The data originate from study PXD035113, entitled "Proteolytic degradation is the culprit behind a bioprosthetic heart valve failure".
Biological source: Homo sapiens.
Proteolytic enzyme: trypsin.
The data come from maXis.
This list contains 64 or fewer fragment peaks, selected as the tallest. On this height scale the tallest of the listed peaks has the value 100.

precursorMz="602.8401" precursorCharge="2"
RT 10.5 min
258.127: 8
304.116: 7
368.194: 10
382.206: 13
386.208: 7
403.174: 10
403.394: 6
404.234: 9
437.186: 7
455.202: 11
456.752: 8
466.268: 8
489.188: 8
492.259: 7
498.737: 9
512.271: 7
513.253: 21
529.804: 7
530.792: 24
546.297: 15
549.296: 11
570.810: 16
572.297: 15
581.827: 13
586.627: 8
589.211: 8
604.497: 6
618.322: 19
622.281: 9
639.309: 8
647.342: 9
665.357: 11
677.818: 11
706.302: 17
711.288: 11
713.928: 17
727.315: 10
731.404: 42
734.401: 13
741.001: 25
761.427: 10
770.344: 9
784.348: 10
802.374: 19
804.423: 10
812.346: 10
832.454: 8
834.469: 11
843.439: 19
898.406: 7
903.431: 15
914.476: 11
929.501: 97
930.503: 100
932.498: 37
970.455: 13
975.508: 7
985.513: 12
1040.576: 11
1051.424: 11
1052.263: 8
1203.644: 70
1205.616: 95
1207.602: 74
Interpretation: FKPTLSQQQK
Posterior probability: 99%
Monoisotopic mass: 1203.6612 Da | Precursor error: +3.7 ppm | Matched intensity: 25% | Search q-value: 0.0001 | Neutral mass: 1203.666 Da | Order taken from the database: F1-K2, S6-Q8, Q9-K10
Peak annotations: 930.503 is b8; 929.501 is y8; 731.404 is y6; 618.322 is y5; 1040.576 is y9-NH3; 832.454 is y7; 456.752 is b8-H2O++; 386.208 is y3-NH3